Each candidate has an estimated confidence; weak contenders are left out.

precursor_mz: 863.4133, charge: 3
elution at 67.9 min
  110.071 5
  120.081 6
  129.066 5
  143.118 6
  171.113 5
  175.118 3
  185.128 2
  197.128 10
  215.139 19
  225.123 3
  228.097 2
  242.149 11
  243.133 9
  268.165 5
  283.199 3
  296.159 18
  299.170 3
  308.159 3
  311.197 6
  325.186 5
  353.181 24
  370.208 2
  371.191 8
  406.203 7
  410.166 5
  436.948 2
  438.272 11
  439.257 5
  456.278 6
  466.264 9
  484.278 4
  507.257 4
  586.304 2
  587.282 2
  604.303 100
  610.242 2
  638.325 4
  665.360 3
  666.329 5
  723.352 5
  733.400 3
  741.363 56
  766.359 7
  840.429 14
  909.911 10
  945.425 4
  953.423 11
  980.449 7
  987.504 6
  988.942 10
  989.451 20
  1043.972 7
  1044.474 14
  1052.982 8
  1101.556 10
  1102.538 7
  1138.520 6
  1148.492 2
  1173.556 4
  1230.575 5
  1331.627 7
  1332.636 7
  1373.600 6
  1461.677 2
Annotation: 175.12 -> y1+ +R; 406.20 -> y4+ +GSS; 507.26 -> y5+ +T; 604.30 -> y6+ +P; 741.36 -> y7+ +H; 840.43 -> y8+ +V; 987.50 -> y9+ +F; 1101.56 -> y10+ +N; 1230.58 -> y11+ +E; 1331.63 -> y12+ +T; 666.33 -> y12++; 766.36 -> y14++ +AE; 909.91 -> y17++ +GTE; 953.42 -> y18++ +S; 988.94 -> y19++ +A; 1052.98 -> y20++ +Q; 1173.56 -> y23++ +AGL; 243.13 -> b2+ +EL; 371.19 -> b4+ +AG; 484.28 -> b5+ +L; 586.30 -> y6-H2O+; 587.28 -> y6-NH3+; 723.35 -> y7-H2O+; 980.45 -> y19-NH3++; 1043.97 -> y20-H2O++; 1044.47 -> y20-NH3++; 225.12 -> b2-H2O+; 296.16 -> b3-H2O+; 353.18 -> b4-H2O+; 466.26 -> b5-H2O+; 665.36 -> b7-H2O+; 215.14 -> a2+; 456.28 -> a5+; 129.07 -> internal-AG; 143.12 -> internal-GL-CO; 171.11 -> internal-GL; 185.13 -> internal-LA; 242.15 -> internal-LQ; 299.17 -> internal-GLQ; 370.21 -> internal-AGLQ; 110.07 -> imm(H); 120.08 -> imm(F); 989.45 -> y19++ isotope; 1332.64 -> y12+ isotope
Interpretation: ELAGLQASGTEAETENFVHPTGSSR (confidence 99%)
Modified residues: none
Elemental formula: C108H170N32O42
Mass error: +1.2 ppm
Species: Homo sapiens
Stretches of unproven order: E1-L2, A3-G4, G9-E11, A12-E13, G22-S24

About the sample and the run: Sample source (organism): Homo sapiens. The proteins underwent trypsin digestion. Fragmentation: HCD.